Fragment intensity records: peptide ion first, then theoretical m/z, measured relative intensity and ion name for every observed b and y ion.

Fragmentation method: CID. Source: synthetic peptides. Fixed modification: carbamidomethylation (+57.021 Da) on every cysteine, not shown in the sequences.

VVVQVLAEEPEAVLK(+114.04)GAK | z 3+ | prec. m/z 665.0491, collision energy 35
	(199.144, 3%) (b2)
	(275.171, 2%) (y3)
	(298.213, 2%) (b3)
	(426.271, 3%) (b4)
	(513.801, 9%) (y9 2+)
	(517.309, 2%) (y4)
	(525.340, 5%) (b5)
	(578.322, 2%) (y10 2+)
	(630.393, 3%) (y5)
	(638.424, 4%) (b6)
	(642.843, 4%) (y11 2+)
	(678.362, 6%) (y12 2+)
	(709.461, 2%) (b7)
	(729.462, 1%) (y6)
	(734.904, 19%) (y13 2+)
	(784.438, 11%) (y14 2+)
	(800.499, 2%) (y7)
	(838.503, 1%) (b8)
	(848.467, 11%) (y15 2+)
	(898.002, 100%) (y16 2+)
	(947.536, 3%) (y17 2+)
	(967.546, 2%) (b9)
	(1026.594, 4%) (y9)

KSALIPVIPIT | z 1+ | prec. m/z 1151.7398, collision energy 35
	(330.202, 2%) (y3)
	(513.340, 13%) (b5)
	(639.408, 15%) (y6)
	(709.461, 13%) (b7)
	(752.492, 2%) (y7)
	(822.545, 100%) (b8)
	(919.598, 2%) (b9)
	(1032.682, 17%) (b10)

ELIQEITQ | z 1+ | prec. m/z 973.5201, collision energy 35
	(356.218, 5%) (b3)
	(484.277, 12%) (b4)
	(490.251, 5%) (y4)
	(613.319, 40%) (b5)
	(618.309, 13%) (y5)
	(726.403, 100%) (b6)
	(731.393, 7%) (y6)
	(827.451, 53%) (b7)
	(844.477, 2%) (y7)

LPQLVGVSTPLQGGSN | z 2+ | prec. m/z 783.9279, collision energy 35
	(334.136, 7%) (y4)
	(339.203, 5%) (b3)
	(452.287, 8%) (b4)
	(462.194, 15%) (y5)
	(551.355, 47%) (b5)
	(608.377, 5%) (b6)
	(672.331, 76%) (y7)
	(707.445, 100%) (b7)
	(773.379, 15%) (y8)
	(794.477, 11%) (b8)
	(860.411, 85%) (y9)
	(895.525, 56%) (b9)
	(959.479, 4%) (y10)
	(1016.501, 61%) (y11)
	(1105.662, 29%) (b11)
	(1115.569, 9%) (y12)
	(1228.653, 2%) (y13)
	(1233.720, 29%) (b12)
	(1290.742, 4%) (b13)
	(1347.763, 5%) (b14)
	(1434.795, 1%) (b15)

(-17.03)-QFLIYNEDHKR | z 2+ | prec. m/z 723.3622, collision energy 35
	(303.214, 4%) (y2)
	(372.192, 26%) (b3)
	(399.696, 2%) (y6 2+)
	(440.273, 38%) (y3)
	(481.228, 15%) (y7 2+)
	(485.276, 22%) (b4)
	(537.770, 16%) (y8 2+)
	(555.300, 14%) (y4)
	(594.312, 9%) (y9 2+)
	(636.306, 1%) (b10 2+)
	(648.339, 7%) (b5)
	(667.846, 3%) (y10 2+)
	(684.342, 19%) (y5)
	(762.382, 2%) (b6)
	(798.385, 57%) (y6)
	(891.425, 7%) (b7)
	(961.449, 100%) (y7)
	(1074.533, 8%) (y8)
	(1143.510, 5%) (b9)
	(1271.605, 16%) (b10)

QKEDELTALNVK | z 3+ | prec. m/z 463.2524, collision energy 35
	(315.640, 4%) (b5 2+)
	(323.200, 50%) (y6 2+)
	(360.224, 8%) (y3)
	(372.182, 54%) (b6 2+)
	(379.742, 12%) (y7 2+)
	(422.706, 38%) (b7 2+)
	(444.263, 8%) (y8 2+)
	(473.308, 46%) (y4)
	(501.230, 4%) (b4)
	(544.345, 75%) (y5)
	(630.273, 17%) (b5)
	(645.393, 100%) (y6)
	(743.357, 17%) (b6)
	(758.477, 4%) (y7)

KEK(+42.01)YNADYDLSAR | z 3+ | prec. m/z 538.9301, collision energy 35
	(175.119, 1%) (y1)
	(223.640, 4%) (y4 2+)
	(246.156, 9%) (y2)
	(258.145, 2%) (b2)
	(281.153, 2%) (y5 2+)
	(333.188, 52%) (y3)
	(353.182, 10%) (b5 2+)
	(362.685, 24%) (y6 2+)
	(388.701, 38%) (b6 2+)
	(420.198, 12%) (y7 2+)
	(428.250, 14%) (b3)
	(446.272, 100%) (y4)
	(455.717, 8%) (y8 2+)
	(512.738, 7%) (y9 2+)
	(527.746, 77%) (b8 2+)
	(561.299, 61%) (y5)
	(585.259, 49%) (b9 2+)
	(591.314, 6%) (b4)
	(594.270, 3%) (y10 2+)
	(641.801, 48%) (b10 2+)
	(679.323, 3%) (y11 2+)
	(685.317, 26%) (b11 2+)
	(705.357, 8%) (b5)
	(720.836, 4%) (b12 2+)
	(724.362, 37%) (y6)
	(743.844, 48%) (y12 2+)
	(776.394, 16%) (b6)
	(839.389, 20%) (y7)
	(891.421, 26%) (b7)
	(910.427, 4%) (y8)
	(1054.484, 1%) (b8)
	(1169.511, 4%) (b9)

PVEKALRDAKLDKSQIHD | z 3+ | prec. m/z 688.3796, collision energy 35
	(271.104, 18%) (y2)
	(326.171, 11%) (b3)
	(384.188, 4%) (y3)
	(454.266, 4%) (b4)
	(455.261, 11%) (b8 2+)
	(478.246, 11%) (y8 2+)
	(490.780, 7%) (b9 2+)
	(525.303, 4%) (b5)
	(542.293, 7%) (y9 2+)
	(554.827, 36%) (b10 2+)
	(577.812, 64%) (y10 2+)
	(599.278, 21%) (y5)
	(611.369, 25%) (b11 2+)
	(635.325, 54%) (y11 2+)
	(638.387, 43%) (b6)
	(668.883, 64%) (b12 2+)
	(713.376, 7%) (y12 2+)
	(727.373, 36%) (y6)
	(732.930, 25%) (b13 2+)
	(769.918, 11%) (y13 2+)
	(776.446, 4%) (b14 2+)
	(794.488, 7%) (b7)
	(805.436, 25%) (y14 2+)
	(840.476, 21%) (b15 2+)
	(842.400, 21%) (y7)
	(869.484, 32%) (y15 2+)
	(897.018, 100%) (b16 2+)
	(909.515, 64%) (b8)
	(934.005, 61%) (y16 2+)
	(955.484, 25%) (y8)
	(965.547, 7%) (b17 2+)
	(980.552, 7%) (b9)
	(983.539, 14%) (y17 2+)
	(1108.647, 7%) (b10)
	(1154.616, 4%) (y10)

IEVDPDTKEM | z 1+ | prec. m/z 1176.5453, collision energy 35
	(407.196, 3%) (y3)
	(457.229, 2%) (b4)
	(508.244, 13%) (y4)
	(554.282, 2%) (b5)
	(623.271, 2%) (y5)
	(669.309, 5%) (b6)
	(720.323, 100%) (y6)
	(770.357, 17%) (b7)
	(835.350, 10%) (y7)
	(898.452, 14%) (b8)
	(934.419, 11%) (y8)
	(1027.494, 39%) (b9)
	(1063.461, 1%) (y9)

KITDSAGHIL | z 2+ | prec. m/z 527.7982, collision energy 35
	(242.186, 4%) (b2)
	(245.186, 9%) (y2)
	(343.234, 1%) (b3)
	(382.245, 2%) (y3)
	(405.709, 93%) (b8 2+)
	(407.209, 2%) (y8 2+)
	(439.266, 8%) (y4)
	(458.261, 18%) (b4)
	(462.251, 100%) (b9 2+)
	(463.751, 3%) (y9 2+)
	(510.303, 25%) (y5)
	(545.293, 2%) (b5)
	(597.336, 16%) (y6)
	(616.330, 3%) (b6)
	(673.352, 4%) (b7)
	(712.362, 6%) (y7)
	(810.410, 34%) (b8)
	(813.410, 30%) (y8)
	(926.494, 18%) (y9)